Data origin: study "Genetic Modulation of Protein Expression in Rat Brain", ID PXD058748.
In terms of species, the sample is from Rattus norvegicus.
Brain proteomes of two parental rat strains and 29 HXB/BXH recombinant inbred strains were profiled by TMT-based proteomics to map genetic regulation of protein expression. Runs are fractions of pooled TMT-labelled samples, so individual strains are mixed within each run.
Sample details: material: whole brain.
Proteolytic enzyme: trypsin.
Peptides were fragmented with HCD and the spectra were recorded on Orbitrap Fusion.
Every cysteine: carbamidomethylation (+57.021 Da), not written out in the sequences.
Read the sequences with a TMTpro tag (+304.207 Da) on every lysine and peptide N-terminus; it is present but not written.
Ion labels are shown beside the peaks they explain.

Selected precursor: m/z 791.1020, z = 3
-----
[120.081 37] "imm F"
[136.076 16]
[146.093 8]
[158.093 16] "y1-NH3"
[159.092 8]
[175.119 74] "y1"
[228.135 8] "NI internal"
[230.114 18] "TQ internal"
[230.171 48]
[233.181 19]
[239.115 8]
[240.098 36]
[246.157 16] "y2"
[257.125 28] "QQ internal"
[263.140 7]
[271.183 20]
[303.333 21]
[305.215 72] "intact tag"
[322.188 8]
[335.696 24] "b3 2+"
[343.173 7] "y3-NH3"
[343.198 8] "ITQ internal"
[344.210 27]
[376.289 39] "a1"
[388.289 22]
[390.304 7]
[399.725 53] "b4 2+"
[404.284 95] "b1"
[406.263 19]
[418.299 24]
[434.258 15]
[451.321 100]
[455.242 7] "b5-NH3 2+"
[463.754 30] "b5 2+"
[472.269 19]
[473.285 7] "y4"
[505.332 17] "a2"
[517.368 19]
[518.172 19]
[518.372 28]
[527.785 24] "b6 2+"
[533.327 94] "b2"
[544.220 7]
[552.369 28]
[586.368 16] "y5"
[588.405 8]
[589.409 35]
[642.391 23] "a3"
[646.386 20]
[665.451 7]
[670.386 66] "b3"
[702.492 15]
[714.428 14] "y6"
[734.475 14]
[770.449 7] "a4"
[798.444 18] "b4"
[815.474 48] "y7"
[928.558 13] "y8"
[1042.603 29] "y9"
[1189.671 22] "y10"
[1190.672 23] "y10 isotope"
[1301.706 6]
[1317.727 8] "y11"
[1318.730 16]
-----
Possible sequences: {"VEHQQQQFNITQLLNAR": "99%"}
Modifications: only the fixed ones
Chemical formula: C97[13C]7H168N30[15N]2O31
Error: +4.8 ppm
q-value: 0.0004
Observed mass: 2370.284 Da